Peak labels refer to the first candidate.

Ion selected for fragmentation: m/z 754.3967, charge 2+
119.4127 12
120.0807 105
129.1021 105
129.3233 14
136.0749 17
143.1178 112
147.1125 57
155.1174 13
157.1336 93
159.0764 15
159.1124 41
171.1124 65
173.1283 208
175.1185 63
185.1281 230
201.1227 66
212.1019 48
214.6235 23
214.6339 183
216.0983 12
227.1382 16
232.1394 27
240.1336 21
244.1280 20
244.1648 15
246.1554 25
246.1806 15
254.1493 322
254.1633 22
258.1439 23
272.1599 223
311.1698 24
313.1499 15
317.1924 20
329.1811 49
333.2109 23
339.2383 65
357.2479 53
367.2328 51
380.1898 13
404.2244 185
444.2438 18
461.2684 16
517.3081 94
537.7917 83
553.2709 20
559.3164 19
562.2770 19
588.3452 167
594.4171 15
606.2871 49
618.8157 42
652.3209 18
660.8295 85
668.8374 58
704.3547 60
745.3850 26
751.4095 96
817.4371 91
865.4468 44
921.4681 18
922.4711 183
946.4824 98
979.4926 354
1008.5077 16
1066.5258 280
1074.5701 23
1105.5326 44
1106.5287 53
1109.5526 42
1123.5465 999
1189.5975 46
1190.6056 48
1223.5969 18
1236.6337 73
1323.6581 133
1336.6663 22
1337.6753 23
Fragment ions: 136.0749 is imm(Y) | 143.1178 is int(IG-CO) | 157.1336 is a2 | 159.0764 is int(AS) | 171.1124 is int(IG) | 173.1283 is int(SI-CO) | 175.1185 is y1 | 185.1281 is b2 | 201.1227 is int(SI) | 240.1336 is int(SIG-H2O) | 244.1648 is a3 | 246.1554 is y2 | 254.1493 is b3-H2O | 258.1439 is int(SIG) | 272.1599 is b3 | 317.1924 is y3 | 329.1811 is int(ASIG) | 367.2328 is b4-H2O | 404.2244 is y4 | 517.3081 is y5 | 553.2709 is y12-H2O++ | 562.2770 is y12++ | 588.3452 is y6 | 618.8157 is y13++ | 745.3850 is precursor-H2O++ | 751.4095 is y7 | 865.4468 is y8 | 922.4711 is y9 | 979.4926 is y10 | 1066.5258 is y11 | 1105.5326 is y12-H2O | 1106.5287 is y12-NH3 | 1123.5465 is y12 | 1236.6337 is y13 | 1323.6581 is y14
First choice: IASIGSGGNYAISAAR
How sure: almost certain
Calculated monoisotopic mass: 1506.7791 Da
Error: -0.1 ppm
Bond coverage: 14 of 15
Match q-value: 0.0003
Order not fixed by the main ion series: I1-A2

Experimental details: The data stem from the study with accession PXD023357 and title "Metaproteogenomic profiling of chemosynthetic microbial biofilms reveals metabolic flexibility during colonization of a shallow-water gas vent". Sample details: organism: microbial mat metagenome (Epsilon- and Gammaproteobacteria); material: filamentous microbial biofilm; setting: shallow-water marine gas vent, about 3 m depth; extract: total protein, Laemmli buffer and urea, in-gel trypsin digest; method: label-free nanoLC-MS/MS, C18, Q Exactive HF, data-dependent acquisition. Peptides were produced with trypsin as the protease.